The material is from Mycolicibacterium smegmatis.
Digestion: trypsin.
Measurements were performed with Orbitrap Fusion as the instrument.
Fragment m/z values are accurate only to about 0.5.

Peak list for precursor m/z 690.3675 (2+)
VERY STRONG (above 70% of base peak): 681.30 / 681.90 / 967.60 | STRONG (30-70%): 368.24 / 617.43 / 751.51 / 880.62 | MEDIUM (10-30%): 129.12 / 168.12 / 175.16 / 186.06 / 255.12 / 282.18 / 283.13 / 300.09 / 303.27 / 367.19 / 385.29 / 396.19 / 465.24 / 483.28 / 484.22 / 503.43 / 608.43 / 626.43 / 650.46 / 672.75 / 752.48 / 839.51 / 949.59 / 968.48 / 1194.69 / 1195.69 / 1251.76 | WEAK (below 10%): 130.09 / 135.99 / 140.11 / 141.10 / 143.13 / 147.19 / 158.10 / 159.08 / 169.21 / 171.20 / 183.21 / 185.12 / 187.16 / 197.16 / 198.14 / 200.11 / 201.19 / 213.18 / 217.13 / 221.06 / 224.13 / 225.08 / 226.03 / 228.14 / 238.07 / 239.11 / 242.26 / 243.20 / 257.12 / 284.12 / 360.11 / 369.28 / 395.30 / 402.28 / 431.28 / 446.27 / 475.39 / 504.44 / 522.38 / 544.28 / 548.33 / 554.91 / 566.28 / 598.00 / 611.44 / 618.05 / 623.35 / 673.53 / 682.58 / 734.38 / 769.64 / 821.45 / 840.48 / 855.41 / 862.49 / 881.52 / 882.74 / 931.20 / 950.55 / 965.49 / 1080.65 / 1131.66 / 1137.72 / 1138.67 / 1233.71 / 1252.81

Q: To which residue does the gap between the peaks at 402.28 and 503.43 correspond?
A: Taking the difference yields 101.15, in agreement with threonine (T), residue mass 101.05.

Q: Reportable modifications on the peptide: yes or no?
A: None to report.

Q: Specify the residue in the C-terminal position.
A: Lysine, K.

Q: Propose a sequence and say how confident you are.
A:
  QGGGISETFTVRK (prob. 99%)

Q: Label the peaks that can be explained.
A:
y(8)+ 967.60
precursor-H2O++ 681.30
y(6)+ 751.51
b(12)++ or y(12)-H2O++ 617.43
y(7)+ 880.62
y(8)+ isotope 968.48
b(4)-NH3+ 283.13
y(5)+ 650.46
b(5)-NH3+ 396.19
y(4)+ 503.43
y(2)+ 303.27
b(4)+ 300.09
a(5)+ or y(3)-NH3+ 385.29
y(11)+ 1194.69
y(6)+ isotope 752.48
y(1)-H2O+ 129.12
b(4)-H2O+ 282.18
y(8)++ 484.22
y(12)+ 1251.76
b(2)+ 186.06
y(8)-H2O+ 949.59
y(11)+ isotope 1195.69
b(6)-NH3+ 483.28
b(2)-H2O+ 168.12
y(12)++ 626.43
y(10)+ 1137.72
y(7)+ isotope 881.52
y(3)+ 402.28
y(1)+ 147.19
b(3)-H2O+ 225.08
b(5)-H2O+ 395.30
y(12)+ isotope 1252.81
y(11)++ 598.00
b(3)+ 243.20
a(2)+ 158.10
y(9)+ 1080.65
y(7)-H2O+ 862.49
y(4)+ isotope 504.44
y(10)+ isotope 1138.67

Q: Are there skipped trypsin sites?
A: Missed cleavages: 1; C-terminal to R12.

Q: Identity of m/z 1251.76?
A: m/z 1251.76 is y(12)+: the last 12 residues (GGGISETFTVRK), charge 1+.

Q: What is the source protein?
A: Large ribosomal subunit protein bL19 (rplS, A0QV42), residues 50 to 62.

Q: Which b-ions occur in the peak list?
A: b2, b3 and b4.